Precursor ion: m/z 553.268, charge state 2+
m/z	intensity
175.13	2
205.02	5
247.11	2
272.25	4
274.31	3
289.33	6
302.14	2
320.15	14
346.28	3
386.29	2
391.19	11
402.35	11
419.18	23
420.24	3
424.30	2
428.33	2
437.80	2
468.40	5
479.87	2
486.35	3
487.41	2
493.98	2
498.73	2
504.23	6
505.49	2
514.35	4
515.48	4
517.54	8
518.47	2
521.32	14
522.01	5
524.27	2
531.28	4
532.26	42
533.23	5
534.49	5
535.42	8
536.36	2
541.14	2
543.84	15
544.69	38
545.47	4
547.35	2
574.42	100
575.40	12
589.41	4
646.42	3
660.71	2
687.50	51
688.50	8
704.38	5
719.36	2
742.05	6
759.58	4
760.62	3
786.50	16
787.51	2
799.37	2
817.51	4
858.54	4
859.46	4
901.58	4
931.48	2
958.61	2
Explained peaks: 272.25 -> y2-NH3 | 289.33 -> y2 | 302.14 -> b3-H2O | 320.15 -> b3 | 391.19 -> a4 | 402.35 -> y3 | 419.18 -> b4 | 420.24 -> b4 13C | 514.35 -> b5-H2O | 532.26 -> b5 | 533.23 -> b5 13C | 544.69 -> p-H2O 2+ | 574.42 -> y5 | 575.40 -> y5 13C | 589.41 -> b6 | 687.50 -> y6 | 688.50 -> y6 13C | 704.38 -> b7 | 786.50 -> y7 | 787.51 -> y7 13C | 799.37 -> b8-H2O | 817.51 -> b8 | 901.58 -> y8 | 931.48 -> b9
Shortlist:
- M(ox)GDVIGDLNR (0.99)
PTMs: oxidation on M1
Elemental formula: C44H76N14O17S
Calculated mass: 1104.5234 Da
Backbone bonds with an ion: 8 of 9
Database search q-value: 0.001
Measured neutral mass: 1104.521 Da
Order taken from the database: M1-G2

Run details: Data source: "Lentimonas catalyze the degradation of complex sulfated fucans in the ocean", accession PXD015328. Conditions of this sample: organism: Lentimonas sp; material: cells; extract: soluble proteins, in-gel tryptic digest. Enzyme used for proteolysis: trypsin. Run on LTQ Orbitrap, fragmented with CID. Fragment tolerance: 0.5 m/z.